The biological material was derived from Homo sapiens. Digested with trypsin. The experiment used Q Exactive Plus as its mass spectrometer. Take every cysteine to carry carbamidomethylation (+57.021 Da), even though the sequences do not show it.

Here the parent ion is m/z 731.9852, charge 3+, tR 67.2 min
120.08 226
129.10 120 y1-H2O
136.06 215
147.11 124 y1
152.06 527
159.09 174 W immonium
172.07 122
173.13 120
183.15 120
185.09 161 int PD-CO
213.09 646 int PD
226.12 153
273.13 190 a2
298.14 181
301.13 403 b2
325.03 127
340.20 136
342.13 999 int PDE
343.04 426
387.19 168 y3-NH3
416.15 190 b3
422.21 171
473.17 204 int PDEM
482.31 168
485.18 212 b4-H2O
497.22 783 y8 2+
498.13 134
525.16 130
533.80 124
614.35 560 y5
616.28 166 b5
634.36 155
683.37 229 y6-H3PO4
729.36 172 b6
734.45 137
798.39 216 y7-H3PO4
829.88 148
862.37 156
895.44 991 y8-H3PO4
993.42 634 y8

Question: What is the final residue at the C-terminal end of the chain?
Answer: The residue is lysine (K).

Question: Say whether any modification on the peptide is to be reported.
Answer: Yes, specifically phosphorylation on S13.

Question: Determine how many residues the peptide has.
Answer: Residue count: 18.

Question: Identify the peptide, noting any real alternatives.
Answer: NWDSLIPDEMPDS[Phospho]PIQEK
ID confidence: near certain

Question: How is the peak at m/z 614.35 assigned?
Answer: m/z 614.35 is due to y5, that is, the last 5 residues (PIQEK), charge 1+.

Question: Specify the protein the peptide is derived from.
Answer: Pericentrin (PCNT, O95613), residues 2165 to 2182.

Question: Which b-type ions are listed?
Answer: b2, b3, b5 and b6.